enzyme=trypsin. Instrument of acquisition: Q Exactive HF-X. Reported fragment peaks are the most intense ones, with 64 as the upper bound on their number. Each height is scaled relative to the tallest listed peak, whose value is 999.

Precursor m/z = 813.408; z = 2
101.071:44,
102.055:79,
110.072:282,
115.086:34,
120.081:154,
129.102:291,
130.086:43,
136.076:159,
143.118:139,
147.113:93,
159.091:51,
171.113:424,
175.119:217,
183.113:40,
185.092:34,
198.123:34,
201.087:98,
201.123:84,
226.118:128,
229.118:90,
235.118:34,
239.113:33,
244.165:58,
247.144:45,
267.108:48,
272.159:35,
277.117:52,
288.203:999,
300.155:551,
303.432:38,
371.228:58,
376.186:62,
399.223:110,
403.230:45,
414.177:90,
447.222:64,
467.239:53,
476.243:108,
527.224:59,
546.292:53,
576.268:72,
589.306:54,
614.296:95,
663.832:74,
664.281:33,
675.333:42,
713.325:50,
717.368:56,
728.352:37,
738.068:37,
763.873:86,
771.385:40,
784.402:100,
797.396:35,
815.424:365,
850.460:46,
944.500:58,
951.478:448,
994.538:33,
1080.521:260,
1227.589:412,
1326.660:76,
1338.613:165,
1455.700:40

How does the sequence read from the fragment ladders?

Converting the precursor at m/z 813.408 (2+) to neutral mass gives 1624.801 Da.

In the y series, reading runs from the C-terminus and begins at water plus a proton (19.018):
y1 175.119: +156.101 = R
y2 288.203: +113.084 = L/I
y3 403.230: +115.027 = D
y4 589.306: +186.076 = W
y5 717.368: +128.062 = Q
y7 951.478: +234.110 = possibly A + Y, or F + S, or H + P
y8 1080.521: +129.043 = E
y9 1227.589: +147.068 = F
y10 1326.660: +99.071 = V
y11 1455.700: +129.040 = E
How far from the last y ion to MH+? 170.11 = possibly A + V, or G + L/I

b ions: N-terminus first, starting mass one proton (1.007):
b2 171.113: +170.106 = possibly A + V, or G + L/I
b3 300.155: +129.042 = E
b4 399.223: +99.068 = V
b5 546.292: +147.069 = F
b6 675.333: +129.041 = E
b ion 1338.613: +663.280 = a gap of unknown composition
Delta (MH+ - H2O - last b): 269.19 = possibly L/I + R

That gives <gap 170.106>EVFE<gap 234.110>QWDLR; these steps do not settle the rest. L = Leu or Ile.

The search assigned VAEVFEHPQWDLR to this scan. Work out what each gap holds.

170.106 = VA (calculated 170.106)
234.110 = HP (calculated 234.112)
Its calculated mass is 1624.800 Da, and the precursor gives 1624.801.

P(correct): 99%
Fragment annotation:
y2 288.203
b3 300.155
y7 951.478
b2 171.113
y9 1227.589
Imm-H 110.072
y8 1080.521
y1 175.119
b11 1338.613
Imm-F 120.081
a2 143.118
int(PQ) 226.118
b4 399.223
y7(2+) 476.243
int(AE) 201.087
y9(2+) 614.296
int(FEH) 414.177
int(EV) 229.118
y12(2+) 763.873
int(EV-CO) 201.123
Imm-E 102.055
y10 1326.660
y10(2+) 663.832
int(AEVF) 447.222
int(EVF) 376.186
int(PQWD) 527.224
a4 371.228
y5 717.368
y4 589.306
y7-H2O(2+) 467.239
b5 546.292
int(FE) 277.117
Imm-W 159.091
int(EH) 267.108
int(VF) 247.144
y3 403.230
Imm-Q 101.071
b6 675.333
y11 1455.700
y11(2+) 728.352
y6-NH3 797.396
a3 272.159
int(HP) 235.118
int(PQ-CO) 198.123
int(EH-CO) 239.113